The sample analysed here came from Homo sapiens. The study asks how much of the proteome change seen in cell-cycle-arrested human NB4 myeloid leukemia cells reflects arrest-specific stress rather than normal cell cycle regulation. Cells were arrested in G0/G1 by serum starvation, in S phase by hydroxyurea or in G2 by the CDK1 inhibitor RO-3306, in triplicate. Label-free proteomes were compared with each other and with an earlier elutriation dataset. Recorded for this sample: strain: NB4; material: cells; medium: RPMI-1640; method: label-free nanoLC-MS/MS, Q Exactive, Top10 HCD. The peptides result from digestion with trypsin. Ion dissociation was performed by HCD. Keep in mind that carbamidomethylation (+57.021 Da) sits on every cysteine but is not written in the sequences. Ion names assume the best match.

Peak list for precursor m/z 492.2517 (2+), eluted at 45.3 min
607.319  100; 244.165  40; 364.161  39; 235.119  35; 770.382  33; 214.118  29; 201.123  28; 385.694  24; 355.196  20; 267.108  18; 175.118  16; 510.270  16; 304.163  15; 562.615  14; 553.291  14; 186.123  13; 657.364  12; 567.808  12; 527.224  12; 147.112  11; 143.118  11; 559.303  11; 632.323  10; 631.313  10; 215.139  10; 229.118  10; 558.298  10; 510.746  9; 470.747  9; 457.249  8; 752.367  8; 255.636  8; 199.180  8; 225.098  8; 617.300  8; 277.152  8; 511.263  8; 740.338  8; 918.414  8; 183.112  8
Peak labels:
147.112,y1
186.123,a2
214.118,b2
235.119,int PH
244.165,y2
255.636,y4++
267.108,int HE
277.152,int IY
304.163,y5++
355.196,y3-H2O
364.161,int PHE
385.694,y6++
510.270,y4
511.263,int IYPH
527.224,int YPHE
607.319,y5
740.338,b6
752.367,y6-H2O
770.382,y6
Plausible peptides: {"[+43.0058]-GIYPHEPK": "99%"}
Elemental formula: C45H66N12O13
Calculated monoisotopic mass: 982.4872 Da
Bonds covered: 5 of 7
Source protein: Pescadillo homolog (PES1, O00541)
Protein's organism: Homo sapiens
Precursor neutral mass: 982.489 Da